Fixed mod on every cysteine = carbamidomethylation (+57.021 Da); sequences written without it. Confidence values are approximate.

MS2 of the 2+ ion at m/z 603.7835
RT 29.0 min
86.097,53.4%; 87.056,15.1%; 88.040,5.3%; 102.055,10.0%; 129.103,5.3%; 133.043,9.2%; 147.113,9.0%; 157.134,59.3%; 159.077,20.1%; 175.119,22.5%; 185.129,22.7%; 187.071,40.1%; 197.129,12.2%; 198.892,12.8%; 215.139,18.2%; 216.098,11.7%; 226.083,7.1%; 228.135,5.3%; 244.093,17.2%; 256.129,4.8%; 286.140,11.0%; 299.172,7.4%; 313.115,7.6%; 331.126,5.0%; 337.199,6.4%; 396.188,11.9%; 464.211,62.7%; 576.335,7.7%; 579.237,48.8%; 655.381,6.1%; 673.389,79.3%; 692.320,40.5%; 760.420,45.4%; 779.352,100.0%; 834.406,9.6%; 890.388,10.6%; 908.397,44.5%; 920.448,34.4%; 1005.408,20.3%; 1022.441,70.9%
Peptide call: ALNESLDSSDR, 99%
PTMs: none
Theoretical neutral mass: 1205.5524 Da
Mass error: +0.0 ppm
Backbone bonds with an ion: 7 of 10
Stretches of unproven order: A1-L2, S8-D10
Fragment ions:
| m/z | ion |
|---|---|
| 86.10 | Imm-L/I |
| 87.06 | Imm-N |
| 88.04 | Imm-D |
| 102.06 | Imm-E |
| 157.13 | a2 |
| 175.12 | y1 |
| 185.13 | b2 |
| 216.10 | internal-NE-CO |
| 226.08 | internal-NE-H2O |
| 228.14 | internal-LN |
| 244.09 | internal-NE |
| 299.17 | b3 |
| 313.12 | internal-NES-H2O |
| 331.13 | internal-NES |
| 464.21 | y4 |
| 579.24 | y5 |
| 692.32 | y6 |
| 779.35 | y7 |
| 890.39 | y8-H2O |
| 908.40 | y8 |
| 1005.41 | y9-NH3 |
| 1022.44 | y9 |
Likely also present: DAVCSPGGTTIK, 2+, precursor 603.29. Ions: y1 147.11, b2 187.07, b3 286.14, y6 576.34, y7 673.39, y8 760.42, y9 920.45

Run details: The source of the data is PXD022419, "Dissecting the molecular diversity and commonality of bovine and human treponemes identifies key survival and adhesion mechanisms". Sample details: organism: Treponema phagedenis; material: cell pellet. Digestion protease: trypsin. Measurements were performed with Q Exactive as the instrument.